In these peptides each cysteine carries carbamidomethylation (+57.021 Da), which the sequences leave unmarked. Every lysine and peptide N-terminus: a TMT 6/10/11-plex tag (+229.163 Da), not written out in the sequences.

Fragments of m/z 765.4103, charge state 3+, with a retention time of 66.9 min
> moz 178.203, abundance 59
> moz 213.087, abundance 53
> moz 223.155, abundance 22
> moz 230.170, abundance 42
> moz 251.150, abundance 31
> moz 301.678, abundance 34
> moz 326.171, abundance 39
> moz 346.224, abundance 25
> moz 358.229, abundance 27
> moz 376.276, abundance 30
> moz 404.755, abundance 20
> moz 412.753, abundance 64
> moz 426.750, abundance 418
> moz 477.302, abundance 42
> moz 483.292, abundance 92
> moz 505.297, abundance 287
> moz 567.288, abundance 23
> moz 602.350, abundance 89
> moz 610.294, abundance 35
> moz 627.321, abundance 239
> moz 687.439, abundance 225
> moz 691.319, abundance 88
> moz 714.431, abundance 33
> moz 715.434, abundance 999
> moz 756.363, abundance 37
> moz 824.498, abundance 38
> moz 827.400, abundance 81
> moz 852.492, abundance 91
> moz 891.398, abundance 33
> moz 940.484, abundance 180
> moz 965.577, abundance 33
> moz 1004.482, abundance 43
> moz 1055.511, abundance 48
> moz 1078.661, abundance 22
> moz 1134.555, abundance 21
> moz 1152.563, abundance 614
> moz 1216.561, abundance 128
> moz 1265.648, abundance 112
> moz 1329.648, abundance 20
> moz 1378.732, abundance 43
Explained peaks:
691.319,y(7)
891.398,y(9) +AE
1004.482,y(10) +I
1216.561,y(12) +PD
1329.648,y(13) +L
358.229,b(2) +AG
505.297,b(3) +F
602.350,b(4) +P
715.434,b(5) +I
852.492,b(6) +H
426.750,b(6) 2+
965.577,b(7) +L
483.292,b(7) 2+
1078.661,b(8) +L
627.321,y(7)-CH4SO
756.363,y(8)-CH4SO
827.400,y(9)-CH4SO
940.484,y(10)-CH4SO
1055.511,y(11)-CH4SO
1152.563,y(12)-CH4SO
1265.648,y(13)-CH4SO
1378.732,y(14)-CH4SO
477.302,a(3)
687.439,a(5)
824.498,a(6)
213.087,PD internal
223.155,IH-CO internal
251.150,IH internal
326.171,LPD internal
230.170,intact tag
Candidate sequences:
  AGFPIHLLPDIAEPGSM[Oxidation]AGR (prob. 0.99)
Modifications: oxidation on M17
Share of listed intensity explained: 92%
Cleavages seen: 10 of 19
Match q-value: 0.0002
Protein: Sedoheptulokinase (Shpk, Q9D5J6)
Species: Mus musculus
Order not shown by the fragments: A1-G2, P9-D10, A12-E13, P14-R20

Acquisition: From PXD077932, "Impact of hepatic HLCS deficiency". The sample under study is from Mus musculus. The sample: run type: fraction series; material: liver; genotype: Hlcs floxed; time: 24 h fasted; tmt mix: eGFP-injected control and iCre-injected Hlcs liver knockout; fraction: 10. For digestion, trypsin was used. MS2 spectra: HCD, acquired on Orbitrap Fusion Lumos.